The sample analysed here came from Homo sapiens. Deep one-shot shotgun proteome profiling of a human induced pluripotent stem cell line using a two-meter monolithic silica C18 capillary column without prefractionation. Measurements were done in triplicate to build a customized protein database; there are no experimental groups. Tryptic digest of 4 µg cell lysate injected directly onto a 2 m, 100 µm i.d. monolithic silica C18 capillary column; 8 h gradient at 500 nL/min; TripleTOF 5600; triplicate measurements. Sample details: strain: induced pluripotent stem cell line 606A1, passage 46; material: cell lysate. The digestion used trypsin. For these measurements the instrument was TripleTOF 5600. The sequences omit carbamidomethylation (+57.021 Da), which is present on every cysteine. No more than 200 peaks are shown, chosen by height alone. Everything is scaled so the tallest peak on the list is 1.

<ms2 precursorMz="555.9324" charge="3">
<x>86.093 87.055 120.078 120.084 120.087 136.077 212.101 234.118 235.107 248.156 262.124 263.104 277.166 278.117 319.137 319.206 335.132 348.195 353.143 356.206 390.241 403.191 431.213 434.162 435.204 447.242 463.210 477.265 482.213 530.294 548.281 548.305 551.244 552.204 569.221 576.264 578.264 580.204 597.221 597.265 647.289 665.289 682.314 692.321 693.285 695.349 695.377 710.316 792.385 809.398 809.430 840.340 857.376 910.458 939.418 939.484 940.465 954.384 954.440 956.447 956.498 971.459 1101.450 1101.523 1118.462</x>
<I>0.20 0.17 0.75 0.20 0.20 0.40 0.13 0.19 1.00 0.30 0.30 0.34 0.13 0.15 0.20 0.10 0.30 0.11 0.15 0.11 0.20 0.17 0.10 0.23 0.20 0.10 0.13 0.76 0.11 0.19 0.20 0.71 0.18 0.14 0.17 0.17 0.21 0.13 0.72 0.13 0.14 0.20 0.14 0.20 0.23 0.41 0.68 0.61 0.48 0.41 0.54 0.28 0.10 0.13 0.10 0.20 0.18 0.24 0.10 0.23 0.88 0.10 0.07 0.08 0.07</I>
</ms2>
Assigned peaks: 248.156 is y2 +TK | 390.241 is y4 +AA | 477.265 is y5 +S | 548.305 is y6 +A | 695.377 is y7 +F | 348.195 is y7(2+) | 809.430 is y8 +N | 956.498 is y9 +F | 263.104 is b2 +DF | 434.162 is b4 +GN | 597.221 is b5 +Y | 710.316 is b6 +L | 857.376 is b7 +F | 530.294 is y6-18 | 792.385 is y8-17 | 580.204 is b5-17 | 693.285 is b6-17 | 840.340 is b7-17 | 954.384 is b8-17 | 1101.450 is b9-17 | 235.107 is a2 | 87.055 is immonium N | 120.078 is immonium F | 136.077 is immonium Y
Best hit: DFGNYLFNFASAATK (prob. 99%)
Formula: C78H108N18O23
Theoretical neutral mass: 1664.7835 Da
Cleavages seen: 10 of 14
Source protein: Synapse-associated protein 1 (SYAP1, Q96A49)
Species: Homo sapiens
Stretches of unproven order: D1-F2, G3-N4, T14-K15